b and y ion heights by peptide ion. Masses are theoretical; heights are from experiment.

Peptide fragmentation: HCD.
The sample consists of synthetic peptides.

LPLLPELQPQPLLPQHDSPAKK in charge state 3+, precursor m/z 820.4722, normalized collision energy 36
147.113	80	y1
211.144	999	b2
275.208	70	y2
324.228	809	b3
437.312	190	b4
443.298	130	y4
504.267	80	y9²⁺
530.330	180	y5
534.365	20	b5
560.809	30	y10²⁺
645.357	90	y6
663.408	160	b6
665.878	60	y12²⁺
776.492	80	b7
778.433	40	y14²⁺
782.416	150	y7
904.550	220	b8
910.474	40	y8
1007.527	639	y9
1012.052	30	y18²⁺
1120.611	90	y10
1129.662	70	b10
1233.695	30	y11
1330.748	300	y12
1555.859	180	y14

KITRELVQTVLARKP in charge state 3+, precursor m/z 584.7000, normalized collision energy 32
116.071	427	y1
242.186	62	b2
244.166	31	y2
292.698	135	y5²⁺
314.692	21	b5²⁺
342.232	83	y6²⁺
371.235	94	b6²⁺
392.756	62	y7²⁺
400.267	62	y3
420.769	135	b7²⁺
456.785	73	y8²⁺
471.304	416	y4
484.798	250	b8²⁺
535.322	291	b9²⁺
584.388	999	y5
584.856	333	b10²⁺
683.456	333	y6
741.462	94	b6
754.967	42	b13²⁺
755.957	344	y13²⁺
784.504	385	y7
812.499	260	y14²⁺
819.015	177	b14²⁺
840.530	218	b7
912.562	198	y8
968.589	52	b8
1069.636	52	b9

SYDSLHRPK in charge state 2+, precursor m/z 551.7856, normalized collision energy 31
147.113	160	y1
244.166	420	y2
251.103	380	b2
269.166	60	y4²⁺
325.708	40	y5²⁺
366.130	310	b3
369.224	260	y6²⁺
400.267	470	y3
426.738	579	y7²⁺
453.162	150	b4
508.270	290	y8²⁺
537.326	869	y4
650.410	240	y5
737.442	549	y6
852.469	999	y7
859.406	529	b7

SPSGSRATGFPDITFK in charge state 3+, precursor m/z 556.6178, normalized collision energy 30
147.113	70	y1
185.092	180	b2
272.124	30	b3
294.181	90	y2
360.700	140	y6²⁺
395.229	60	y3
474.730	20	b10²⁺
508.313	90	y4
580.770	30	b12²⁺
623.340	40	y5
670.354	30	y12²⁺
698.865	240	y13²⁺
720.393	210	y6
742.381	999	y14²⁺
790.907	100	y15²⁺
801.385	50	b9
948.453	60	b10

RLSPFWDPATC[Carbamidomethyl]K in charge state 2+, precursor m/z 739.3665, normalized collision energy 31
147.113	54	y1
270.192	11	b2
307.143	250	y2
357.224	33	b3
408.191	163	y3
479.228	22	y4
500.256	33	b8²⁺
576.281	739	y5
601.346	54	b5
691.308	33	y6
787.425	65	b6
877.387	11	y7
902.452	999	b7
1070.542	109	b9
1121.508	11	y9
1171.589	76	b10
1331.620	33	b11